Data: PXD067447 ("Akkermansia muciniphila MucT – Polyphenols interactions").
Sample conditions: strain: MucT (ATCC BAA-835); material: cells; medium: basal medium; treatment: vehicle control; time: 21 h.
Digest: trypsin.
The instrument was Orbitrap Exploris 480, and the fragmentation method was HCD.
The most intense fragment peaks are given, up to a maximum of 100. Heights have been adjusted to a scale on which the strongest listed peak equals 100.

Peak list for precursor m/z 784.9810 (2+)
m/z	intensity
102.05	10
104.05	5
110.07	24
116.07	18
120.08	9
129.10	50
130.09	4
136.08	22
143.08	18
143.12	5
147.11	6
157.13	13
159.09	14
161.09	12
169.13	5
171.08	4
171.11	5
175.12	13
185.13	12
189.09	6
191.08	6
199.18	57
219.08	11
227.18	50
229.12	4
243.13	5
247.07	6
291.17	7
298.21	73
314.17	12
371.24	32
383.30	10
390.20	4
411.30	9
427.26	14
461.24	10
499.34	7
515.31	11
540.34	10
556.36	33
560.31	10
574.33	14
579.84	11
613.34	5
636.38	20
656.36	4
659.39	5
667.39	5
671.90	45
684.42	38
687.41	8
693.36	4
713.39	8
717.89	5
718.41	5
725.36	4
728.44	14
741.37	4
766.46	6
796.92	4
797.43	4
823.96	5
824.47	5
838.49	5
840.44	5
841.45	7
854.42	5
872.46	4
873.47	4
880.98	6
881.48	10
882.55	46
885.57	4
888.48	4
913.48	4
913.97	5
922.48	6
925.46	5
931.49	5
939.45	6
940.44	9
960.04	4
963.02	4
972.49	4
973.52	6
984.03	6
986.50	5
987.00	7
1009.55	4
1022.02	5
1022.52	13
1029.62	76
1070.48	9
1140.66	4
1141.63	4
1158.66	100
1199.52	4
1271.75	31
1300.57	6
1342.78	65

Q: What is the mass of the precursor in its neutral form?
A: 1567.947 Da; that is (m/z − 1.00728) times 2.

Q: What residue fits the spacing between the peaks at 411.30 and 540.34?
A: The peaks are 129.04 apart, matching glutamate (E) with residue mass 129.04.

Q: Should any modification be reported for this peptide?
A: No modification to report.

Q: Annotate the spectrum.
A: 175.12: y1 | 371.24: y3 | 499.34: y4 | 556.36: y5 | 684.42: y6 | 882.55: y8 | 1029.62: y9 | 515.31: y9²⁺ | 1158.66: y10 | 579.84: y10²⁺ | 1271.75: y11 | 636.38: y11²⁺ | 1342.78: y12 | 671.90: y12²⁺ | 728.44: y13²⁺ | 227.18: b2 | 298.21: b3 | 411.30: b4 | 540.34: b5 | 687.41: b6 | 667.39: y6-NH3 | 766.46: y7-NH3 | 1140.66: y10-H2O | 1141.63: y10-NH3 | 199.18: a2 | 383.30: a4 | 157.13: int. IA-CO | 185.13: int. IA | 243.13: int. IE | 314.17: int. AIE | 390.20: int. IEF | 427.26: int. IAIE | 461.24: int. AIEF | 102.05: immonium E | 120.08: immonium F

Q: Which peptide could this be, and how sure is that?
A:
#1 IIAIEFVVQGKPVR: high